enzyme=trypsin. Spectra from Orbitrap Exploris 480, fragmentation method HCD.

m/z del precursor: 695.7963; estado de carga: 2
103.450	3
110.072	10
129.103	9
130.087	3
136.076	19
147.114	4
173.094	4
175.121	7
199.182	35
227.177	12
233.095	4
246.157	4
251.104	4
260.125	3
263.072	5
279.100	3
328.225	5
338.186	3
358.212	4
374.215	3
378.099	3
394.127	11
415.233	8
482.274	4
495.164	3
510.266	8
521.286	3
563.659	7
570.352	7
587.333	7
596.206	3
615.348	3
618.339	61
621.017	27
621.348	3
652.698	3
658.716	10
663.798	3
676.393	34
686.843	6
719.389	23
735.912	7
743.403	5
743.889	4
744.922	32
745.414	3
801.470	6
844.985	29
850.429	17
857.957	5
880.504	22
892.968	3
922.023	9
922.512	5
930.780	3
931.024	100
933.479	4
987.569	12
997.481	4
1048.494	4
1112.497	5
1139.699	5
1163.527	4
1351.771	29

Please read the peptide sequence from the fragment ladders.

The precursor sits at m/z 695.7963 with charge 2+, so the neutral mass is 1389.578 Da.

y series read C-terminus first; origin at water plus a proton (19.018):
y1 175.121: +156.103 = R
y2 246.157: +71.036 = A
y3 374.215: +128.058 = Q
y4 521.286: +147.071 = F
y5 618.339: +97.053 = P
y6 719.389: +101.050 = T
y7 850.429: +131.040 = M
y9 1112.497: +262.068 = a gap that could be D + M(+15.99), or M + M
From the last y ion to the whole peptide (MH+): 278.09 = a gap that could be D + Y, or M + M(+15.99)

We read the b series from the N-terminus, starting from a proton (1.007):
b2 279.100: +278.093 = a gap that could be D + Y, or F + M, or M + M(+15.99)
b3 394.127: +115.027 = D

Joining the ladders at b 394.127 and y 850.429: 147.04 = M(+15.99)

These singly charged ions give only part of the sequence: {278.093}DM[Oxidation]MTPFQAR.

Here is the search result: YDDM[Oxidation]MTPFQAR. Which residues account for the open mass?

278.093 Da is YD, whose residues add up to 278.090.
Its calculated mass is 1389.569 Da, and the precursor gives 1389.578.

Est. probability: 98%
Marked peaks:
- 136.076: Y immonium
- 175.121: y1
- 246.157: y2
- 251.104: a2
- 279.100: b2
- 374.215: y3
- 378.099: internal DDM[Oxidation]
- 394.127: b3
- 495.164: internal DM[Oxidation]MT
- 521.286: y4
- 618.339: y5
- 663.798: precursor-CH4SO²⁺
- 719.389: y6
- 850.429: y7
- 1048.494: y9-CH4SO
- 1112.497: y9
- 1163.527: y10-CH4SO
Probable second peptide in the scan: IITASIHPDKIRDVIGPGGK, charge 3, m/z 696.41; its peaks: y1 147.114, b2 227.177, b3 328.225, y4 358.212, y5 415.233, y11 1139.699, y13 1351.771